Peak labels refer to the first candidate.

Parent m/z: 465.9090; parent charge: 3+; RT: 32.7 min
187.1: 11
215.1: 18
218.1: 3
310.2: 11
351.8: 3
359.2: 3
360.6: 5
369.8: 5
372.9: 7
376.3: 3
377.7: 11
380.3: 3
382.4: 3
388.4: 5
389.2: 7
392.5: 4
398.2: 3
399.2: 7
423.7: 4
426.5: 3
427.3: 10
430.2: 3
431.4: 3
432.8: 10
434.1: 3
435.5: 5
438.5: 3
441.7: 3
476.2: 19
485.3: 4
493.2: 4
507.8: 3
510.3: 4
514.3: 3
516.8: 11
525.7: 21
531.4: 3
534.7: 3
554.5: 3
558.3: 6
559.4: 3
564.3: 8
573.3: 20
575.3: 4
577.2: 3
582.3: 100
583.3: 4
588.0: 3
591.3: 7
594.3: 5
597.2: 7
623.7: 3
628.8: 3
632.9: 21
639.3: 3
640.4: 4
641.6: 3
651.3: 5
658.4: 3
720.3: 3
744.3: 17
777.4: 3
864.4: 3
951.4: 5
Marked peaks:
ion	m/z
y2	218.1
y5	493.2
y6	594.3
y7	651.3
y8 2+	369.8
y9 2+	398.2
y10 2+	441.7
y11 2+	485.3
y13 2+	591.3
b2	215.1
b4	427.3
b5	514.3
b7	658.4
y10-H2O 2+	432.8
y13-H2O 2+	582.3
y14-H2O 2+	632.9
b3-H2O	310.2
b11-H2O 2+	516.8
a2	187.1
a6	573.3
y5-NH3 or y11-H2O 2+	476.2
b11 2+ or y12-H2O 2+	525.7
Best hit: ITLVSSGSGTM(ox)GAAK, 0.99
Modified residues: oxidation on M11; Molecular formula: C57H102N16O22S; Theoretical neutral mass: 1394.7075 Da; Mass error: -1.7 ppm; Share of listed intensity explained: 61%; Order not fixed by the main ion series: I1-T2, L3-V4, M11-A13, A14-K15

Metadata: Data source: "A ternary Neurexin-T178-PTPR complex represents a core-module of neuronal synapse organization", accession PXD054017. The study covers Mus musculus and Rattus norvegicus. The sample: material: brain membrane fraction; treatment: affinity purification with anti-TAFA2; method: Orbitrap Elite, CID top10. The enzyme used for digestion was trypsin. The experiment used CID for fragmentation. The fragment scans are low resolution (about ±0.5 m/z).